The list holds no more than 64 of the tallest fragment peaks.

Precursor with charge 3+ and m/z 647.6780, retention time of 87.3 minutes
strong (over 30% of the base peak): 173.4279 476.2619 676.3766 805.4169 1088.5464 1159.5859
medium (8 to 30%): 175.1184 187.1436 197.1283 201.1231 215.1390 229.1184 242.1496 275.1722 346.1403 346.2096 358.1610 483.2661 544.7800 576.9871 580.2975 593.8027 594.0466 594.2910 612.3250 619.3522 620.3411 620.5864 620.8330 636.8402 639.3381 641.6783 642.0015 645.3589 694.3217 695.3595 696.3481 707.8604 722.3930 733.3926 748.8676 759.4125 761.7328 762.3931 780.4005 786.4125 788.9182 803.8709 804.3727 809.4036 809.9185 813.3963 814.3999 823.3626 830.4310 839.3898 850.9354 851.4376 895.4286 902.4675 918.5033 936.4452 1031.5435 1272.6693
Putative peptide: GLGHTGGTVDKLESIPGFR, probability 0.90
Mods: none | Formula: C85H137N25O27 | Monoisotopic mass: 1940.0116 Da | Precursor mass error: +0.3 ppm | Explained intensity: 21% | Cleavages seen: 8 of 18 | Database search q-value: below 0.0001 | Protein's organism: Enterocloster citroniae | Order not fixed by the main ion series: G1-H4, T5-V9, S14-I15, P16-F18
Annotated peaks: y1 at 175.1184; y4 at 476.2619; precursor-18(3+) at 641.6783; precursor-17(3+) at 642.0015; y6 at 676.3766; b15(2+) at 733.3926; b9-18 at 762.3931; b9 at 780.4005; y15(2+) at 788.9182; y7 at 805.4169; b10 at 895.4286; y8 at 918.5033

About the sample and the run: Proteolysis was carried out with trypsin. The mass spectrometer was Orbitrap Fusion.